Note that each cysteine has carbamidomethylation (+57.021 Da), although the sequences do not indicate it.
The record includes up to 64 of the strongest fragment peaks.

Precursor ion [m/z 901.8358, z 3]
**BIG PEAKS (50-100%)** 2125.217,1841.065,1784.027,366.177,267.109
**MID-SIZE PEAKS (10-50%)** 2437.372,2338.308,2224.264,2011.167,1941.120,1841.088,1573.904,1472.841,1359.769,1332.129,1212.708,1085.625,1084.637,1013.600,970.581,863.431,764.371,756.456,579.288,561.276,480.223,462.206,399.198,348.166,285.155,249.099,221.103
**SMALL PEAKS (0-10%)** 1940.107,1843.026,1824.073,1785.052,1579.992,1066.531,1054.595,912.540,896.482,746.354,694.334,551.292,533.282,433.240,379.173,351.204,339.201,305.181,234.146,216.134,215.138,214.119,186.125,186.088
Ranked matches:
1) EHVNVNAVGPLTLFQATRPLLQASK (high)
Mods: none
Calculated mass: 2702.4868 Da
Explained intensity: 86%
Backbone bonds with an ion: 19 of 24
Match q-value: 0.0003
Observed mass: 2702.486 Da
Ions assigned:
int NA: 186.088
int VN-CO: 186.125
int VN: 214.119
int LT: 215.138
y2-H2O: 216.134
y2: 234.146
b2-H2O: 249.099
b2: 267.109
int VNA: 285.155
y3: 305.181
b3-H2O: 348.166
b3: 366.177
int NVNA: 399.198
y4: 433.240
b4-H2O: 462.206
b4: 480.223
a5: 551.292
b5-H2O: 561.276
b5: 579.288
b7-H2O: 746.354
y7: 756.456
b7: 764.371
b8: 863.431
b17++: 896.482
y17-NH3++: 912.540
y18++: 970.581
y9: 1013.600
y20-NH3++: 1054.595
y10: 1084.637
y11: 1212.708
y12: 1359.769
y13: 1472.841
y14: 1573.904
y16: 1784.027
y17-NH3: 1824.073
y17: 1841.065
y18: 1940.107
y19: 2011.167
y20: 2125.217
y21: 2224.264
y22: 2338.308
y23: 2437.372

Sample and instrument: Species sampled: Verticillium dahliae JR2. Sample conditions: strain: JR2; material: mycelium; medium: potato dextrose medium; time: 72 h growth; extract: GFP-Trap affinity pull-down. The proteins underwent trypsin digestion. Data acquired on Q Exactive HF. These are deconvoluted peaks, so an ion of higher charge, the precursor included, can appear at its 1+ m/z.